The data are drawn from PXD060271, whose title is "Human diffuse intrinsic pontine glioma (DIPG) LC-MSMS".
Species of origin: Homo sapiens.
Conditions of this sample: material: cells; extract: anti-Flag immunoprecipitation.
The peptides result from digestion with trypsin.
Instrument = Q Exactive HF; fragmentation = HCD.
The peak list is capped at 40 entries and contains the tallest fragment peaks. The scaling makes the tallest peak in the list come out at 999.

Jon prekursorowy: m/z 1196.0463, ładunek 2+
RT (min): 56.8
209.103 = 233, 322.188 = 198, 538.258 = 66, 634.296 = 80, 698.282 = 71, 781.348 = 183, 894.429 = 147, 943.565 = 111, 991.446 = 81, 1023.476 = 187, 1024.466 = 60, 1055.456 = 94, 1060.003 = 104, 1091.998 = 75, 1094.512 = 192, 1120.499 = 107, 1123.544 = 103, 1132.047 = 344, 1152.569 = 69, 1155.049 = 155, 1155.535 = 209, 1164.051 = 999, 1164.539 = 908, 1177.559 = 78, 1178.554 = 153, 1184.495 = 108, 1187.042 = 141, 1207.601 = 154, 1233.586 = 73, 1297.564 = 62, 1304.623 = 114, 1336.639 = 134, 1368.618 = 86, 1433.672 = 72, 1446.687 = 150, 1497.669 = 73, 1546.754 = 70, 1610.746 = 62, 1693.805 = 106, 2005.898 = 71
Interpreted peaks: 698.282: y5 | 1055.456: y8 +KND | 1184.495: y9 +E | 1368.618: y11 +AL | 1497.669: y12 +E | 1610.746: y13 +L | 1091.998: y18^2 | 209.103: b2 +AH | 322.188: b3 +L | 538.258: b5 +SE | 781.348: b7 +NE | 894.429: b8 +L | 1023.476: b9 +E | 1094.512: b10 +A | 1207.601: b11 +L | 1336.639: b12 +E | 1693.805: b15 +KND | 991.446: y8-CH4SO | 1120.499: y9-CH4SO | 1233.586: y10-CH4SO | 1304.623: y11-CH4SO | 2005.898: y17-CH4SO | 1060.003: y18-CH4SO^2 | 634.296: b6-H2O | 1164.051: precursor-CH4SO^2 | 1187.042: precursor-H2O^2
Suggested sequence: AHLSENELEALEKNDM[+15.9949]EQM[+15.9949]K, 0.99
Chemical formula: C97H159N27O39S2
Theoretical neutral mass: 2390.0730 Da
Cleavages seen: 10 of 19
Protein: RNA-binding protein 10 (RBM10, P98175)
Taxon: Homo sapiens
Stretches of unproven order: A1-H2, S4-E5, N6-E7, K13-D15, M16-K20